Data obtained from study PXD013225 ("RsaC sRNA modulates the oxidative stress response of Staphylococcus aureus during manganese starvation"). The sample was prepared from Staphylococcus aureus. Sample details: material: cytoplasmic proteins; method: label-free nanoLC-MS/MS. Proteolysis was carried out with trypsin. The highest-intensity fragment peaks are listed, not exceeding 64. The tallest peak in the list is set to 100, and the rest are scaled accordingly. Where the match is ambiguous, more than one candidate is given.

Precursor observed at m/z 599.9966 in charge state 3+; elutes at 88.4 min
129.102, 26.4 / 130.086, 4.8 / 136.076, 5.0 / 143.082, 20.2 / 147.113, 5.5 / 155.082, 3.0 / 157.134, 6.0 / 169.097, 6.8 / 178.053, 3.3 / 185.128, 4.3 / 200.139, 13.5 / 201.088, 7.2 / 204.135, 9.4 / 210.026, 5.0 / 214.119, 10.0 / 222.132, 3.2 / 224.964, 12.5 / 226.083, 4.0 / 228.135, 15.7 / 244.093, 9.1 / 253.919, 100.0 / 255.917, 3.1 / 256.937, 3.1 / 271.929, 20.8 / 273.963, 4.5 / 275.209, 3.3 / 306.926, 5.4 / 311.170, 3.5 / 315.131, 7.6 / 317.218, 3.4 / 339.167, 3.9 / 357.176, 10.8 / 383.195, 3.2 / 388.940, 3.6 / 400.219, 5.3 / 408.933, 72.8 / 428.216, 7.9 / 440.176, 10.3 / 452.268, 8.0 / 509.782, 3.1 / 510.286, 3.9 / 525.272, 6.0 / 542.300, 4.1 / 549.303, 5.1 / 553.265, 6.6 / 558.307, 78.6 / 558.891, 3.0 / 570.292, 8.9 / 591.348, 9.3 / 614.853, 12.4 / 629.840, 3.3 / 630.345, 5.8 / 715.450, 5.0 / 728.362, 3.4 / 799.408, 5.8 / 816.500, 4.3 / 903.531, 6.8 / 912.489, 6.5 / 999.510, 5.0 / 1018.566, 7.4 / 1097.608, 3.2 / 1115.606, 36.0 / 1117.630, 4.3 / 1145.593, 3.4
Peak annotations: [(147.113, "y1"), (204.135, "y2"), (317.218, "y3"), (715.450, "y8"), (816.500, "y9"), (903.531, "y10"), (452.268, "y10²⁺"), (1018.566, "y11"), (509.782, "y11²⁺"), (1115.606, "y12"), (558.307, "y12²⁺"), (614.853, "y13²⁺"), (143.082, "b2"), (214.119, "b3"), (570.292, "b6"), (129.102, "y1-H2O"), (130.086, "y1-NH3"), (1097.608, "y12-H2O"), (549.303, "y12-H2O²⁺"), (440.176, "b5-NH3"), (553.265, "b6-NH3"), (542.300, "a6"), (315.131, "AEN internal"), (339.167, "ENI-H2O internal"), (357.176, "ENI internal"), (428.216, "AENI internal"), (510.286, "y11²⁺ iso1")]
Proposed peptides:
  AAAENIIPN[Deamidated]STGAAKAIGK (0.99)
Calculated mass: 1796.9632 Da; Precursor mass error: +2.6 ppm; Order not shown by the fragments: E4-I6, G12-A16